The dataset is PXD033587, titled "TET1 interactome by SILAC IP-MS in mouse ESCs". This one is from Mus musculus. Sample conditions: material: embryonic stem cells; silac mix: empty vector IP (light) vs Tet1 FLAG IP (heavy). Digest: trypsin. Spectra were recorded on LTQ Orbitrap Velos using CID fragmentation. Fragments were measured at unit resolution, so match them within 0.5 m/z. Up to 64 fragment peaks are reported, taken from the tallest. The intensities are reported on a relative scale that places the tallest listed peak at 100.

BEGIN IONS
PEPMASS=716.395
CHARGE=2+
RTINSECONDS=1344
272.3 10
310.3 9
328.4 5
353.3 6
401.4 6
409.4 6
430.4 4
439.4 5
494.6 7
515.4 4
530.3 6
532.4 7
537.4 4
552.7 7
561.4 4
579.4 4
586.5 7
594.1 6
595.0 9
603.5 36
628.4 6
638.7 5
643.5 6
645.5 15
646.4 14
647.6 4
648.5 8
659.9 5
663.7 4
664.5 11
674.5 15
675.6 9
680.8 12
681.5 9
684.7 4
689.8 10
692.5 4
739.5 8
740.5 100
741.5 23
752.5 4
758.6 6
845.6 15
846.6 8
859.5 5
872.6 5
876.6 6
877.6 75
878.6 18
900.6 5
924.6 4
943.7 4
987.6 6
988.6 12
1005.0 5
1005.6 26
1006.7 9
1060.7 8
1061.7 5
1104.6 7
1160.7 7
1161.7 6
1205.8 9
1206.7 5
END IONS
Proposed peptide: LLTVQHPLEESR(+10)
ID confidence: firm, 99%
PTMs: a heavy SILAC label on R12; Chemical formula: C56[13C]6H104N14[15N]4O20; Cleavages seen: 9 of 11; Taxon: Mus musculus
Peak identities:
y2 +SR(+10) 272.3
y3 +E 401.4
y4 +E 530.3
y5 +L 643.5
y6 +P 740.5
y7 +H 877.6
y7 2+ 439.4
y8 +Q 1005.6
y9 +V 1104.6
y10 +T 1205.8
y10 2+ 603.5
b3 +LLT 328.4
b6 +VQH 692.5
b10 1160.7
y7-H2O 859.5
y8-H2O 987.6
y8-NH3 988.6
b3-H2O 310.3
b4-H2O 409.4
b5-H2O 537.4
b6-H2O 674.5
y6 isotope 741.5
y7 isotope 878.6
y8 isotope 1006.7
b10 isotope 1161.7
y10 isotope 1206.7